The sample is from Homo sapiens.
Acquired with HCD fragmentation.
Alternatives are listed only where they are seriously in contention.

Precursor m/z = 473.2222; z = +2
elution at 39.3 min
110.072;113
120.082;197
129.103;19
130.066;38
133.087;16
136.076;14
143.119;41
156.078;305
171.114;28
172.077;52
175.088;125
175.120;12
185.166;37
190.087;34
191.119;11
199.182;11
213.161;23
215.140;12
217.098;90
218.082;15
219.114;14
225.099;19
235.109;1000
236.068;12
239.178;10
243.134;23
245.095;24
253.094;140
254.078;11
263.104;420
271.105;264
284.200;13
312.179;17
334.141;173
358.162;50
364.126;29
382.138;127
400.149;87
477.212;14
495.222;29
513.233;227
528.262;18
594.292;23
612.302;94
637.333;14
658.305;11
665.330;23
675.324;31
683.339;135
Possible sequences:
1) DFAVLEDH, 99%
Elemental formula: C42H60N10O15
Theoretical neutral mass: 944.4240 Da
Error: +6.2 ppm
Explained intensity: 86%
From protein: Coiled-coil domain-containing protein 50 (CCDC50, Q8IVM0)
Taxon: Homo sapiens
Neutral mass: 944.430 Da
Ion assignments: 110.072 is imm(H) | 120.082 is imm(F) | 143.119 is internal AV-CO | 156.078 is y1 | 171.114 is internal AV | 185.166 is internal VL-CO | 191.119 is internal FA-CO | 213.161 is internal VL | 215.140 is internal LE-CO | 219.114 is internal FA | 235.109 is a2 | 243.134 is internal LE | 245.095 is b2-H2O | 253.094 is y2-H2O | 263.104 is b2 | 271.105 is y2 | 284.200 is internal AVL | 334.141 is b3 | 358.162 is internal LED | 382.138 is y3-H2O | 400.149 is y3 | 495.222 is y4-H2O | 513.233 is y4 | 594.292 is y5-H2O | 612.302 is y5 | 665.330 is y6-H2O | 683.339 is y6